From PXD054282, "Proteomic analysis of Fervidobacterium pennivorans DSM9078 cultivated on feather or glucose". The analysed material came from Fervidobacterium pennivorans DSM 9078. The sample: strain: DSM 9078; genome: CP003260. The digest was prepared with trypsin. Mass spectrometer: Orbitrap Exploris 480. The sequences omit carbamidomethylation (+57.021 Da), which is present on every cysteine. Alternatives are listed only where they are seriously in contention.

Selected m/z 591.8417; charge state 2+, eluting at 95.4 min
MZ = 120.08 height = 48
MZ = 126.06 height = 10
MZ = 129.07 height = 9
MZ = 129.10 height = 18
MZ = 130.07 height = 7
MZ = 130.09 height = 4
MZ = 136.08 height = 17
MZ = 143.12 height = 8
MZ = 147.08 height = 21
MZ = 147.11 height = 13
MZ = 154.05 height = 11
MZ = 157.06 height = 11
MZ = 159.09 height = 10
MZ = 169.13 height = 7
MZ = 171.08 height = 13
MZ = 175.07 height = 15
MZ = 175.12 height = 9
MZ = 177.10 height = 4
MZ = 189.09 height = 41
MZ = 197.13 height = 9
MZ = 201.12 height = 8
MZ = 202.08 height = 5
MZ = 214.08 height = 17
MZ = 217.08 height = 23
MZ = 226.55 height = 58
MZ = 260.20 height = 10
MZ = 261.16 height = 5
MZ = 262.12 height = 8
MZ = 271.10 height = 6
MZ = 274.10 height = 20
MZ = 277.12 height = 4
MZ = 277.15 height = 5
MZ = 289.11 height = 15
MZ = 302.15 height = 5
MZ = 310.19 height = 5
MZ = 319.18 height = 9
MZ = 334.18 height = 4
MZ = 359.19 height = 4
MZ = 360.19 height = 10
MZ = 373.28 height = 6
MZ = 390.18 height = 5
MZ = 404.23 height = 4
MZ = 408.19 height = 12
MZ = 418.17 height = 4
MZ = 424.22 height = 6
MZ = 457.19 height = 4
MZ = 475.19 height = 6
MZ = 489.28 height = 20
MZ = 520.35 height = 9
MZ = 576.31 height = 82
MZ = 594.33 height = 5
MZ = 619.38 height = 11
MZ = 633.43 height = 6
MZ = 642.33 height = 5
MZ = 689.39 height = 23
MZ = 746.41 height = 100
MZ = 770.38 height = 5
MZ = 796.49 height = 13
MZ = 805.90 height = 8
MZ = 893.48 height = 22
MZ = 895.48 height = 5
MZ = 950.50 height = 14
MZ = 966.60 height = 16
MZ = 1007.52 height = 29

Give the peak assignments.
| m/z | ion |
|---|---|
| 147.11 | y1 +K |
| 260.20 | y2 +L |
| 373.28 | y3 +L |
| 520.35 | y4 +F |
| 633.43 | y5 +I |
| 796.49 | y6 +Y |
| 966.60 | y8 +GL |
| 217.08 | b2 +SE |
| 274.10 | b3 +G |
| 129.10 | y1-H2O |
| 130.09 | y1-NH3 |
| 189.09 | a2 |
| 334.18 | GLY internal |
| 424.22 | YIF internal |
| 120.08 | Imm-F |
| 136.08 | Imm-Y |

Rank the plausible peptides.
SEGLYIFLLK [0.99]

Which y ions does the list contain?
y1, y2, y3, y4, y5, y6 and y8.